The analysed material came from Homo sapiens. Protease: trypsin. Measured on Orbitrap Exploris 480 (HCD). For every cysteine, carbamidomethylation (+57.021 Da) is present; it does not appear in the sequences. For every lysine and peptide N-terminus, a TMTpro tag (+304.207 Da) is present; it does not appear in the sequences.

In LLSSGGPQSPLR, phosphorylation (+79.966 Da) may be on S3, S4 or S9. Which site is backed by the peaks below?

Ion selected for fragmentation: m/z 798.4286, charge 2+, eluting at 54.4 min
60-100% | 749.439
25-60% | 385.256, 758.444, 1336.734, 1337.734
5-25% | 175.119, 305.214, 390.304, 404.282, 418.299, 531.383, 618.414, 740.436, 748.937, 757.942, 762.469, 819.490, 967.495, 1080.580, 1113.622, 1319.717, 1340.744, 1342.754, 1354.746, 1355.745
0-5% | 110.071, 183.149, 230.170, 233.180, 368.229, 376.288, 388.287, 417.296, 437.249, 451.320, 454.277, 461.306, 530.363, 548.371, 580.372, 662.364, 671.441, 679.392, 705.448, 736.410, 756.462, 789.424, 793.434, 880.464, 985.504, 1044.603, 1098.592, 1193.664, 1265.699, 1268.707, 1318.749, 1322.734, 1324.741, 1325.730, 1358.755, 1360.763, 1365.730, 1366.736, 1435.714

Answer: S9 (LLSSGGPQS(+79.97)PLR). S9 fits b5 at 762.469, b6 at 819.490 and b8 at 1044.603; the alternative, S4, fails to. Fits S9, not S3: b3 at 618.414, b5 at 762.469 and b6 at 819.490.

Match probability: 99%
Marked peaks:
y1: 175.12
y3: 385.26
b1: 418.30
b2: 531.38
b3: 618.41
b4: 705.45
b5: 762.47
b6: 819.49
b8: 1044.60
y3-NH3: 368.23
y4-H3PO4: 454.28
y6-H3PO4: 679.39
y7-H3PO4: 736.41
y8-H3PO4: 793.43
y9-H3PO4: 880.46
y10-H3PO4: 967.50
y11-H3PO4: 1080.58
b9-H3PO4: 1113.62
a1: 390.30
precursor-H3PO4++: 749.44
precursor-H2O++: 789.42
tag ion: 305.21